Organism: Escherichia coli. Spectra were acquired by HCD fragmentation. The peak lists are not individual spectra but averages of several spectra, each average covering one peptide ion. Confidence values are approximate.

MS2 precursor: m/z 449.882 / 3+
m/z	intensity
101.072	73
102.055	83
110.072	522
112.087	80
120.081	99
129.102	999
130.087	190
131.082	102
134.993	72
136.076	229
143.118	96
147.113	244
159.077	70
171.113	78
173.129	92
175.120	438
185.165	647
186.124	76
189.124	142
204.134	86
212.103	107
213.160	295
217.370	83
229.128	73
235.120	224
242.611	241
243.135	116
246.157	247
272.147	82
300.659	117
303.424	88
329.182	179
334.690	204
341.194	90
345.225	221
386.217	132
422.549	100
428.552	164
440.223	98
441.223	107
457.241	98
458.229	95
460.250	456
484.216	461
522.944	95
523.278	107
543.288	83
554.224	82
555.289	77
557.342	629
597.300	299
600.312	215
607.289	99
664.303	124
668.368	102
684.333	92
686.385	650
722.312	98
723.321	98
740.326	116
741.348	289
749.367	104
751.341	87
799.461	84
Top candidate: PRDDLSGM[Oxidation]DVAR - 99%
PTMs: oxidation on M8
Molecular formula: C53H90N18O21S
Theoretical neutral mass: 1346.6249 Da
Protein: Bifunctional aspartokinase/homoserine dehydrogenase 1 (thrA, P00561)
Position in protein: 670-681
Taxon: Escherichia coli
Order not shown by the fragments: P1-D4
Annotation:
101.072	73	unassigned
102.055	83	unassigned
110.072	522	unassigned
112.087	80	immonium R-NH3
120.081	99	unassigned
129.102	999	unassigned
130.087	190	unassigned
131.082	102	unassigned
134.993	72	unassigned
136.076	229	unassigned
143.118	96	unassigned
147.113	244	unassigned
159.077	70	unassigned
171.113	78	unassigned
173.129	92	unassigned
175.120	438	y1
185.165	647	unassigned
186.124	76	unassigned
189.124	142	unassigned
204.134	86	unassigned
212.103	107	unassigned
213.160	295	unassigned
217.370	83	unassigned
229.128	73	y2-NH3
235.120	224	unassigned
242.611	241	b4++
243.135	116	unassigned
246.157	247	y2
272.147	82	unassigned
300.659	117	unassigned
303.424	88	unassigned
329.182	179	unassigned
334.690	204	unassigned
341.194	90	a3
345.225	221	y3
386.217	132	unassigned
422.549	100	unassigned
428.552	164	p-CH4SO+++
440.223	98	unassigned
441.223	107	unassigned
457.241	98	unassigned
458.229	95	unassigned
460.250	456	y4
484.216	461	b4
522.944	95	unassigned
523.278	107	unassigned
543.288	83	y5-CH4SO
554.224	82	unassigned
555.289	77	unassigned
557.342	629	unassigned
597.300	299	b5
600.312	215	y6-CH4SO
607.289	99	y5
664.303	124	y6
668.368	102	unassigned
684.333	92	b6
686.385	650	unassigned
722.312	98	unassigned
723.321	98	unassigned
740.326	116	unassigned
741.348	289	b7
749.367	104	unassigned
751.341	87	y7
799.461	84	unassigned